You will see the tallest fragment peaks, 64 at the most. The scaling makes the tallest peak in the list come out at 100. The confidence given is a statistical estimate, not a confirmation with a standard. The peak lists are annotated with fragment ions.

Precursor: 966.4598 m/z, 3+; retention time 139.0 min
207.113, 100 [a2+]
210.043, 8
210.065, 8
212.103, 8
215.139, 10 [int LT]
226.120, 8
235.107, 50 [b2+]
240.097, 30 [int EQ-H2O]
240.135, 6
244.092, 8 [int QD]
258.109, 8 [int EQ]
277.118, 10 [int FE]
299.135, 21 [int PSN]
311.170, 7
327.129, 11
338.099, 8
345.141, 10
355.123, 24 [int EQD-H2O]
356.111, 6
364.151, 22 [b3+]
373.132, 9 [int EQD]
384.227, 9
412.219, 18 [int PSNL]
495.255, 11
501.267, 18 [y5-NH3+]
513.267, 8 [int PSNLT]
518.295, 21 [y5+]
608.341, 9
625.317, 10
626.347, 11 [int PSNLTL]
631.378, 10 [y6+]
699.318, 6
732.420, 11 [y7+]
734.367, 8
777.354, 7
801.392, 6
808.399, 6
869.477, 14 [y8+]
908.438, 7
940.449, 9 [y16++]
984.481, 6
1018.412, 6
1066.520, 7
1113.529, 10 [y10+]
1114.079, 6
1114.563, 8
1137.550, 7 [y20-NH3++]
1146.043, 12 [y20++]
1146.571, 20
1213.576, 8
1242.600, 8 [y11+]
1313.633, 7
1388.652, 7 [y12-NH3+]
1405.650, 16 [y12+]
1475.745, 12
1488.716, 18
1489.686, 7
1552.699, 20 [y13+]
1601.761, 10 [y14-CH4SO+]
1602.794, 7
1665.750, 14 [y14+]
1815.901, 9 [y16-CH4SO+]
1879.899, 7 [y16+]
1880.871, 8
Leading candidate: SFEQDPSNLTLIM(ox)YEEDHTIGNSIK (confident)
Modifications: oxidation on M13 | Molecular formula: C125H193N31O46S | Calculated mass: 2896.3437 Da | Precursor mass error: +4.8 ppm | Matched intensity: 65% | From protein: Probable DNA-directed RNA polymerases I and III subunit RPAC2 (rpac-19, P34476)

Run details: Species in the dataset: Caenorhabditis elegans and Homo sapiens. Proteins were proteolysed with trypsin. How were the spectra acquired? On Q Exactive HF, using HCD.